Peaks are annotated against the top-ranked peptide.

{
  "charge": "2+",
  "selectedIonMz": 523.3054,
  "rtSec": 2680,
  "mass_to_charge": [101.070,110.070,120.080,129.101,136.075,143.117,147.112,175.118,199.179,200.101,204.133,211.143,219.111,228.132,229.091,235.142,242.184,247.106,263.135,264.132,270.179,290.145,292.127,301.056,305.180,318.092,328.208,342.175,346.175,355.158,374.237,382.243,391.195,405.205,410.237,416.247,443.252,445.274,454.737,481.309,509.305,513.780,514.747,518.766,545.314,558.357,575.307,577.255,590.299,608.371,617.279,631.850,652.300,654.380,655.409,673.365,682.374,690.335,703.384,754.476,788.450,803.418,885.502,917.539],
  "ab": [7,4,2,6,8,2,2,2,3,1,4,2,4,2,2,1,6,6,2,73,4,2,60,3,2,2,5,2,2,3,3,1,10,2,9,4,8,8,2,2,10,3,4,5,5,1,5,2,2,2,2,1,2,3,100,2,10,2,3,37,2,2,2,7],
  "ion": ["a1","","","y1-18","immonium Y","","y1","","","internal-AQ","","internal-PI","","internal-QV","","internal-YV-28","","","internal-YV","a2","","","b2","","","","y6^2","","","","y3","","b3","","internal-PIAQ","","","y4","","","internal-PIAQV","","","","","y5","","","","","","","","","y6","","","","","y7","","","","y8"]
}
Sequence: [+57.0215]-AYVPIAQVK
Match confidence: moderate
Not ruled out: n/a
Observed mass: 1044.596 Da

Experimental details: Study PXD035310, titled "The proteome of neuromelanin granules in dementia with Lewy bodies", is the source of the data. The sample originates from Homo sapiens. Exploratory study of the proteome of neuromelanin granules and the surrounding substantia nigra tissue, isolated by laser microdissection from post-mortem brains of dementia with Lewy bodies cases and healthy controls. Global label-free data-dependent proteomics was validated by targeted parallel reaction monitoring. The peptides result from digestion with trypsin. Spectra were acquired by HCD fragmentation; the instrument was Orbitrap Fusion Lumos.